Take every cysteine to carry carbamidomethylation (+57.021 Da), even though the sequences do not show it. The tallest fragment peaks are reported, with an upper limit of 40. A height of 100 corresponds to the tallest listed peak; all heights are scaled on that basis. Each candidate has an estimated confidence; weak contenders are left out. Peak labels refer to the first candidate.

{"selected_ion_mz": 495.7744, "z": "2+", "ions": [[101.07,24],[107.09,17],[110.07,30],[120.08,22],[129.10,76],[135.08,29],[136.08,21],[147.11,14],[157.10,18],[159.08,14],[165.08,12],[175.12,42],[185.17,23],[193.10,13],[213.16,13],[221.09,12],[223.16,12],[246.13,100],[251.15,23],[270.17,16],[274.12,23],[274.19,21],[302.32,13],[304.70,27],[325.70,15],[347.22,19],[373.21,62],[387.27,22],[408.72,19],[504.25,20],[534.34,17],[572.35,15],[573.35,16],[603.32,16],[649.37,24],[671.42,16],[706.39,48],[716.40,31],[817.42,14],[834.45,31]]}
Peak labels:
mz,ion
129.10,a2
706.39,y6
175.12,y1
834.45,y7
649.37,y5
101.07,immonium Q
120.08,immonium F
387.27,y3
274.19,y2
408.72,y7-H2O 2+
157.10,b2
534.34,y4
817.42,y7-NH3
Candidate: GVQGDFLVR, probability 0.99
Modified residues: none | Chemical formula: C44H71N13O13 | Backbone bonds with an ion: 7 of 8 | From protein: NCK adaptor protein 2 (NCK2, F6QSD9) | Measured neutral mass: 989.534 Da | Residues whose order the peaks leave open: G1-V2

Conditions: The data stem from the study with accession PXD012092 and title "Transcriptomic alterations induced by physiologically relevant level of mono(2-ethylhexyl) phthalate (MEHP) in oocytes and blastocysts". organism=Bos taurus. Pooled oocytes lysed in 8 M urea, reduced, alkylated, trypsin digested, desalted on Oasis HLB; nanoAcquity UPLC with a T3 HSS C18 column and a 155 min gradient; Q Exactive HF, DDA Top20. The sample: material: in vitro matured oocytes (pool of 200). Proteins were digested with trypsin.